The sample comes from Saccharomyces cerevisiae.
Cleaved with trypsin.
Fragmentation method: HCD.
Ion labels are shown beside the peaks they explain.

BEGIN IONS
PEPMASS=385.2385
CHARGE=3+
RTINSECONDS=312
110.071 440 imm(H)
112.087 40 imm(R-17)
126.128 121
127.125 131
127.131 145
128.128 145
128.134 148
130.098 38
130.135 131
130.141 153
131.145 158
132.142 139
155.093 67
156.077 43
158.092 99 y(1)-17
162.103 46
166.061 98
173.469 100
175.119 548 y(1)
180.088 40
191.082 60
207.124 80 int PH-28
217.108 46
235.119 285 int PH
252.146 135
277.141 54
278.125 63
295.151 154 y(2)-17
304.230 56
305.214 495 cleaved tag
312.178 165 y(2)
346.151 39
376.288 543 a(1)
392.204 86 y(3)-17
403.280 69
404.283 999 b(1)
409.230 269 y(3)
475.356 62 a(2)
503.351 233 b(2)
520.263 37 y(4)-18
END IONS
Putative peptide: [iTRAQ8plex]-VVIEPHR, probability 99%
Modified residues: an iTRAQ 8-plex tag on the N-terminus
Matched intensity: 67%
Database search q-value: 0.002
From protein: rRNA 2'-O-methyltransferase fibrillarin (NOP1, P15646)
Location: 86-92
Order not fixed by the main ion series: I3-E4